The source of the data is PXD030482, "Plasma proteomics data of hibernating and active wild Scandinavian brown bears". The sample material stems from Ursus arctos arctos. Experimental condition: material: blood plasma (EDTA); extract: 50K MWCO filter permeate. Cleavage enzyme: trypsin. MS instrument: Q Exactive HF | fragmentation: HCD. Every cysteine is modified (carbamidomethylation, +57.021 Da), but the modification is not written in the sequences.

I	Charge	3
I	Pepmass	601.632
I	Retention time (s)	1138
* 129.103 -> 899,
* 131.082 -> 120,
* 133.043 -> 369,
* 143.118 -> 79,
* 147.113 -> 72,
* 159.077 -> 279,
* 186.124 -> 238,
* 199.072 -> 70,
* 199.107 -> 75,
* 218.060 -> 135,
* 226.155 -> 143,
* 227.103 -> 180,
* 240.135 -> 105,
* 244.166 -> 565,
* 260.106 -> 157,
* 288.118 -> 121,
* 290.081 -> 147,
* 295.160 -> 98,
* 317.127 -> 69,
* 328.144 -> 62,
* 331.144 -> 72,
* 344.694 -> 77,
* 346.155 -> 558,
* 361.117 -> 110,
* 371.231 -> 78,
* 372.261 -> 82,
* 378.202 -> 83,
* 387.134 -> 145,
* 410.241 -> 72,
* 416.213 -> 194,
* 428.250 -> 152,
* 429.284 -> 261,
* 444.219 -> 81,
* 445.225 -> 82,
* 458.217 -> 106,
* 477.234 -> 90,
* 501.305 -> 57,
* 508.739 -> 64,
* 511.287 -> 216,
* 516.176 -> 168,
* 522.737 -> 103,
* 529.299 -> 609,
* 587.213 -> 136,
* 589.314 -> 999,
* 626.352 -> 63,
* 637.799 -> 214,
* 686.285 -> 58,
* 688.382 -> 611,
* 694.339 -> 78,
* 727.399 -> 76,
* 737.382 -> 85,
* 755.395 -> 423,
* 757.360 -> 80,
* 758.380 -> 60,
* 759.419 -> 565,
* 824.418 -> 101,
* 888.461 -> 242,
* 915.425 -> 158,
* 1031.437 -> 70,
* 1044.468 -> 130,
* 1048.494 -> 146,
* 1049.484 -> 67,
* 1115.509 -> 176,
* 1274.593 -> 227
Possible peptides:
1) TGEKLPECEAVCGKPK [secure]
Chemical formula: C75H127N21O26S2 | Share of listed intensity explained: 92% | Bond coverage: 14 of 15 | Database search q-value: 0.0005 | Specificity: one end was not made by the enzyme
Fragment ions: 589.314 y5, 129.103 y1-H2O, 688.382 y6, 529.299 b5, 759.419 y7, 244.166 y2, 346.155 internal CGK, 755.395 b7, 133.043 immonium C(cam), 159.077 b2, 429.284 y4, 888.461 y8, 186.124 internal GK, 1274.593 y11, 511.287 b5-H2O, 637.799 y11 2+, 416.213 b4, 227.103 internal PE, 1115.509 b10, 516.176 internal PECE, 915.425 b8, 260.106 internal VC, 428.250 internal GEKL, 290.081 internal EC, 1048.494 y9, 387.134 internal PEC, 226.155 y2-H2O, 587.213 internal PECEA, 218.060 internal CG, 1044.468 b9, 288.118 b3, 131.082 a2, 361.117 internal CEA, 458.217 b8 2+, 522.737 b9 2+, 295.160 y5 2+, 737.382 b7-H2O, 378.202 b7 2+, 372.261 y3, 445.225 internal VCGK, 371.231 internal EKL, 694.339 y12 2+, 344.694 y6 2+, 727.399 a7, 199.107 internal PE-CO, 331.144 internal AVC, 147.113 y1, 317.127 internal VCG, 626.352 b6, 686.285 internal PECEAV, 501.305 a5